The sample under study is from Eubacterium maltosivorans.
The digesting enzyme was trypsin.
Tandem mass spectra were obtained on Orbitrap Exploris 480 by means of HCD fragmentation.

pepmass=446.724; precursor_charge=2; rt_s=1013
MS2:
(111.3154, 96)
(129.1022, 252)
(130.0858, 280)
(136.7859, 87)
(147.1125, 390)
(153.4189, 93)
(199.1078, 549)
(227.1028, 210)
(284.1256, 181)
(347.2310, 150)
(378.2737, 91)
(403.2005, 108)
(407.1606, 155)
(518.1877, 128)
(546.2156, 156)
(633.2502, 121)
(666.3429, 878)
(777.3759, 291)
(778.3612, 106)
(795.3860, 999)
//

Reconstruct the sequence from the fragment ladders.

For the precursor at m/z 446.724 in charge state 2+, the neutral mass is 891.433 Da.

Stepping through the y ions from the C-terminus, beginning from water plus a proton (19.018):
y1 147.1125: +128.0947 = K
y3 347.2310: +200.1185 = a gap consistent with L/I + S, or T + V
y? 666.3429: +319.1119 = a stretch of undetermined residues
y? 795.3860: +129.0431 = E
Remainder from the last y ion to MH+: 97.05 = P

b ions: N-terminus first, starting mass one proton (1.007):
b2 227.1028: +226.0955 = a gap consistent with E + P
b3 284.1256: +57.0228 = G
b5 546.2156: +262.0900 = a gap consistent with D + F, or M + M
b6 633.2502: +87.0346 = S
Spacing between the final b ion and MH+ minus water: 241.18 = a gap consistent with K + L/I

Across the two ladders, b 633.2502 to the complement of y 147.1125: 113.09 = L/I

Putting the steps together: PEG[262.0900]SLK. This is not a full sequence. Mass does not tell L from I, so L stands for either.

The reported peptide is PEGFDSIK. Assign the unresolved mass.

Gap 262.0900 -> FD (262.095)
Its calculated mass is 891.434 Da, and the precursor gives 891.433.

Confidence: 0.99
Peak annotations:
147.1125 → y1
347.2310 → y3
666.3429 → y6
795.3860 → y7
227.1028 → b2
284.1256 → b3
546.2156 → b5
633.2502 → b6
129.1022 → y1-H2O
130.0858 → y1-NH3
777.3759 → y7-H2O
778.3612 → y7-NH3
199.1078 → a2